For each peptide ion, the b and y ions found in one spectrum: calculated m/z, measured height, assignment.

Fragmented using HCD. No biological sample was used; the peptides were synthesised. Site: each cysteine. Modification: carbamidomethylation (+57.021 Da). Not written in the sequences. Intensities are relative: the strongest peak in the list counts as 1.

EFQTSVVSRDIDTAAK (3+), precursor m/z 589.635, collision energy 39
145.097 (0.04) [y3^2] 147.113 (1.00) [y1] 218.150 (0.81) [y2]
277.118 (0.06) [b2] 289.187 (0.19) [y3] 390.235 (0.52) [y4]
405.177 (0.03) [b3] 488.757 (0.17) [y9^2] 505.262 (0.12) [y5]
538.291 (0.30) [y10^2] 587.825 (0.21) [y11^2] 618.346 (0.06) [y6]
631.341 (0.27) [y12^2] 631.822 (0.11) [b11^2] 681.865 (0.37) [y13^2]
733.373 (0.07) [y7] 745.894 (0.09) [y14^2] 976.506 (0.13) [y9]
1075.574 (0.15) [y10] 1149.553 (0.03) [b10] 1261.675 (0.08) [y12]
1362.722 (0.04) [y13]

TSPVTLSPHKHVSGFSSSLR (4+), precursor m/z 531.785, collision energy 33
175.119 (0.34) [y1] 189.087 (0.67) [b2] 288.203 (0.10) [y2]
375.235 (0.31) [y3] 385.208 (0.05) [b4] 447.906 (0.05) [y12^3]
462.267 (0.57) [y4] 480.257 (0.25) [y13^3] 509.267 (0.11) [y14^3]
538.778 (0.17) [y10^2] 549.299 (0.91) [y5] 580.644 (0.25) [y16^3]
599.340 (0.12) [b6] 602.825 (0.19) [y11^2] 613.667 (0.14) [y17^3]
646.018 (0.34) [y18^3] 671.355 (0.28) [y12^2] 686.372 (0.11) [b7]
686.373 (0.11) [b13^2] 696.367 (0.18) [y6] 719.881 (0.62) [y13^2]
753.389 (0.40) [y7] 763.397 (0.43) [y14^2] 783.425 (0.14) [b8]
819.939 (0.24) [y15^2] 840.421 (0.86) [y8] 870.463 (1.00) [y16^2]
919.997 (0.30) [y17^2] 920.484 (0.22) [b9] 939.489 (0.28) [y9]
1076.548 (0.41) [y10] 1204.643 (0.05) [y11]

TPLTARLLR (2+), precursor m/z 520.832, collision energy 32
175.119 (1.00) [y1] 199.108 (0.22) [b2] 288.203 (0.05) [y2]
312.192 (0.15) [b3] 314.716 (0.02) [y5^2] 365.240 (0.06) [y6^2]
377.235 (0.02) [b7^2] 401.287 (0.11) [y3] 413.239 (0.02) [b4]
421.782 (0.10) [y7^2] 433.777 (0.03) [b8^2] 470.309 (0.82) [y8^2]
557.388 (0.03) [y4] 628.425 (0.06) [y5] 640.378 (0.08) [b6]
729.473 (0.10) [y6] 753.462 (0.09) [b7] 842.557 (0.08) [y7]
866.546 (0.42) [b8]

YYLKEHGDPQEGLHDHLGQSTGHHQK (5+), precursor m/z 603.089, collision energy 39
147.113 (0.41) [y1] 275.171 (0.35) [y2] 303.659 (0.14) [y5^2]
327.134 (0.73) [b2] 354.183 (0.09) [y6^2] 397.699 (0.20) [y7^2]
412.230 (1.00) [y3] 440.218 (0.13) [b3] 490.239 (0.06) [y9^2]
494.571 (0.05) [y13^3] 503.735 (0.40) [b8^2] 532.266 (0.20) [y14^3]
546.781 (0.13) [y10^2] 551.273 (0.16) [y15^3] 552.261 (0.19) [b9^2]
606.311 (0.57) [y5] 615.310 (0.20) [y11^2] 616.291 (0.08) [b10^2]
669.324 (0.20) [y18^3] 672.824 (0.17) [y12^2] 678.322 (0.06) [b17^3]
697.329 (0.16) [b18^3] 707.358 (0.28) [y6] 709.323 (0.14) [b12^2]
741.353 (0.38) [y13^2] 772.360 (0.16) [y21^3] 794.390 (0.60) [y7]
797.895 (0.14) [y14^2] 826.406 (0.27) [y15^2] 834.394 (0.11) [b14^2]
890.927 (0.17) [y16^2] 891.436 (0.18) [b7] 922.449 (0.10) [y8]
979.470 (0.60) [y9] 1003.483 (0.13) [y18^2] 1006.463 (0.30) [b8]
1092.554 (0.18) [y10] 1229.613 (0.10) [y11] 1344.640 (0.08) [y12]

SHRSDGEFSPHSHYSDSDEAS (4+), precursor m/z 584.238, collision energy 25
177.087 (0.15) [y2] 225.098 (0.01) [b2] 292.133 (0.02) [b5^2]
306.130 (0.01) [y3] 306.135 (0.01) [b8^3] 385.165 (0.03) [b7^2]
458.699 (0.04) [b8^2] 487.880 (0.01) [b13^3] 502.215 (0.06) [b9^2]
542.234 (0.02) [b14^3] 550.741 (0.01) [b10^2] 571.245 (0.04) [b15^3]
583.258 (0.02) [b5] 609.587 (0.08) [b16^3] 619.271 (0.02) [b11^2]
638.598 (0.06) [b17^3] 662.787 (0.01) [b12^2] 676.940 (1.00) [b18^3]
719.955 (0.87) [b19^3] 731.316 (0.05) [b13^2] 743.634 (0.16) [b20^3]
769.322 (0.04) [b7] 812.848 (0.04) [b14^2] 856.364 (0.02) [b15^2]
913.878 (0.04) [b16^2] 916.391 (0.02) [b8] 957.393 (0.03) [b17^2]
1003.423 (0.02) [b9] 1014.907 (0.14) [b18^2] 1079.428 (0.03) [b19^2]

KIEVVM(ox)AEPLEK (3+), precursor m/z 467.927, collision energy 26
147.113 (0.14) [y1] 242.186 (0.02) [b2] 243.650 (0.10) [y4^2]
276.155 (0.16) [y2] 285.186 (0.02) [b5^2] 358.704 (0.40) [b6^2]
371.229 (0.05) [b3] 389.239 (0.05) [y3] 394.223 (0.05) [b7^2]
417.207 (0.10) [y7^2] 458.744 (0.07) [b8^2] 470.297 (0.30) [b4]
486.292 (1.00) [y4] 569.366 (0.70) [b5] 615.335 (0.06) [y5]
628.334 (0.02) [b11^2] 637.339 (0.05) [y11^2] 686.372 (0.42) [y6]
716.401 (0.17) [b6] 787.438 (0.25) [b7] 833.407 (0.14) [y7]
916.481 (0.02) [b8]

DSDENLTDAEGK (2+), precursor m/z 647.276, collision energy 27
147.113 (0.04) [y1] 203.066 (0.20) [b2] 204.134 (0.29) [y2]
318.093 (0.19) [b3] 333.177 (0.12) [y3] 404.214 (0.18) [y4]
447.136 (0.14) [b4] 519.241 (0.30) [y5] 546.246 (0.02) [y10^2]
561.179 (0.11) [b5] 589.762 (0.01) [y11^2] 620.289 (1.00) [y6]
674.263 (0.15) [b6] 733.373 (0.42) [y7] 775.310 (0.02) [b7]
847.416 (0.56) [y8] 890.337 (0.01) [b8] 961.375 (0.02) [b9]
976.458 (0.20) [y9] 1090.417 (0.01) [b10] 1091.485 (0.24) [y10]